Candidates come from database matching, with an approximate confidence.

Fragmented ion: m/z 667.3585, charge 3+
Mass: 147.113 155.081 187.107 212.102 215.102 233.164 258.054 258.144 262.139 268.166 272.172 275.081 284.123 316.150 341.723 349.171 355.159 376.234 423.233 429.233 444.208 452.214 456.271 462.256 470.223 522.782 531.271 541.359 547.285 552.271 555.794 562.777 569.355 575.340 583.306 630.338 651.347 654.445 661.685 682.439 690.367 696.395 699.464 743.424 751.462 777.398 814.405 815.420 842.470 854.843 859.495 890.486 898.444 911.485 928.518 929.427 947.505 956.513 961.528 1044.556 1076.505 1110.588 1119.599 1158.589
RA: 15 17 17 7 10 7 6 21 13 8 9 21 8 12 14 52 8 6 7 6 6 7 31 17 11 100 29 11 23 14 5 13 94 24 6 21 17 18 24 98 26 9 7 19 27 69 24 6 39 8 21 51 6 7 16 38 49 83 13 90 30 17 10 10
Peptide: RWLLLC[Carbamidomethyl]NPGLSDLISDK
Estimated confidence: high, 99%
Lower-ranked matches: -
Formula: C89H146N24O26S | Calculated mass: 1999.0561 Da | Error: -1.2 ppm | Bond coverage: 14 of 16 | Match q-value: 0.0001 | Species: Psylliodes chrysocephalus
Matched peaks: 147.11 = y1 | 262.14 = y2 | 349.17 = y3 | 462.26 = y4 | 575.34 = y5 | 690.37 = y6 | 777.40 = y7 | 890.49 = y8 | 947.51 = y9 | 1044.56 = y10 | 522.78 = y10++ | 1158.59 = y11 | 456.27 = b3 | 569.36 = b4 | 682.44 = b5 | 341.72 = b5++ | 842.47 = b6 | 956.51 = b7 | 1110.59 = b9 | 555.79 = b9++ | 547.29 = b9-NH3++ | 541.36 = a4 | 654.45 = a5 | 928.52 = a7 | 661.69 = precursor-NH3+++ | 155.08 = int(PG) | 212.10 = int(NP) | 268.17 = int(PGL) | 275.08 = int(C[Carbamidomethyl]N) | 316.15 = int(LSD) | 429.23 = int(LSDL) | 470.22 = int(PGLSD) | 583.31 = int(PGLSDL)
Likely also present: SGLFDYVEFTR (2+), giving 258.14 = b3 | 423.23 = y3 | 651.35 = y5 | 814.41 = y6 | 1076.51 = y8

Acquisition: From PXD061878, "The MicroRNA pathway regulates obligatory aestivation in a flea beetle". Sample species: Psylliodes chrysocephalus. Experimental condition: material: whole body, adult females (pool of 4). Peptides were produced with trypsin as the protease. The spectra come from Q Exactive, and fragmentation was by HCD.